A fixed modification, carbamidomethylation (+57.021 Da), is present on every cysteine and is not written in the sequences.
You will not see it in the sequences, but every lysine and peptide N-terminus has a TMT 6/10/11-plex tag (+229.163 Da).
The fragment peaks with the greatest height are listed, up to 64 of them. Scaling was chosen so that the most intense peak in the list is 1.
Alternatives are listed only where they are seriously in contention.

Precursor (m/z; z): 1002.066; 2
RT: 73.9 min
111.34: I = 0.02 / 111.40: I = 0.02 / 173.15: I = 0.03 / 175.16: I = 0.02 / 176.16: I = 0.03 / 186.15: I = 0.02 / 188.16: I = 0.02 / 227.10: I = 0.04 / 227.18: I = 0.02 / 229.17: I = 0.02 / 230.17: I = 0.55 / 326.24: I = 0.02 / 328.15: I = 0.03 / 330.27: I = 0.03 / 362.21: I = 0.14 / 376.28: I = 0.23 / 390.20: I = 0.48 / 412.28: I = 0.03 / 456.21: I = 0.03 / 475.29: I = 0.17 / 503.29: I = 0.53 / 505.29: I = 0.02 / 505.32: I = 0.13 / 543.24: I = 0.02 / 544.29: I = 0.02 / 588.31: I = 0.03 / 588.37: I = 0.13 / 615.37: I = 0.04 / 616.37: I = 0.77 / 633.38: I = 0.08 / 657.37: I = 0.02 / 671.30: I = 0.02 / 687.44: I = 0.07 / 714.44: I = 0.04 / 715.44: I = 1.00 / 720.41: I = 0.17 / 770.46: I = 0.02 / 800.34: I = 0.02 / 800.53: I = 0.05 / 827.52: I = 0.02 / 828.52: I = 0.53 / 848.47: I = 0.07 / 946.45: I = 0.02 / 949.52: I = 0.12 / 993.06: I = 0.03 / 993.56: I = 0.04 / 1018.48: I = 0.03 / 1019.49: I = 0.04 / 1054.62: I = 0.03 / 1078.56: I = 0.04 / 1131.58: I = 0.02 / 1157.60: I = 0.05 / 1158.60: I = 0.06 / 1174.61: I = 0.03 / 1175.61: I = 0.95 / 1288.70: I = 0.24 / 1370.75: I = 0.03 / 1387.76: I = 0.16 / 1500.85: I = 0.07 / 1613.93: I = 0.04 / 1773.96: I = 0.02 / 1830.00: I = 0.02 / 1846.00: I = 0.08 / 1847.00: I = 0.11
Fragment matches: 376.28 [y1+ +K] | 505.32 [y2+ +E] | 633.38 [y3+ +Q] | 720.41 [y4+ +S] | 848.47 [y5+ +Q] | 949.52 [y6+ +T] | 1078.56 [y7+ +E] | 1175.61 [y8+ +P] | 588.31 [y8++] | 1288.70 [y9+ +I] | 1387.76 [y10+ +V] | 1500.85 [y11+ +I] | 1613.93 [y12+ +L] | 390.20 [b1+ +C] | 503.29 [b2+ +L] | 616.37 [b3+ +I] | 715.44 [b4+ +V] | 828.52 [b5+ +I] | 1054.62 [b7+ +PE] | 1370.75 [b10+ +TQS] | 615.37 [y3-H2O+] | 1157.60 [y8-H2O+] | 1158.60 [y8-NH3+] | 362.21 [a1+] | 475.29 [a2+] | 588.37 [a3+] | 687.44 [a4+] | 800.53 [a5+] | 993.06 [prec-H2O++] | 993.56 [prec-NH3++] | 227.10 [internal PE] | 227.18 [internal LI] | 326.24 [internal LIV] | 328.15 [internal PET] | 456.21 [internal PETQ] | 543.24 [internal PETQS] | 671.30 [internal PETQSQ] | 230.17 [whole tag]
Rank 1: CLIVIPETQSQEK
Reliability: 99%
Close rivals: -
Chemical formula: C82[13C]8H153N19[15N]2O27S | Share of listed intensity explained: 90% | Observed mass: 2002.117 Da

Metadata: The material is from Synechococcus elongatus PCC 7942 = FACHB-805. Conditions of this sample: strain: PCC 7942; time: dawn; extract: soluble supernatant fraction. The digestion used trypsin. The instrument was Orbitrap Fusion Lumos, and the fragmentation method was HCD.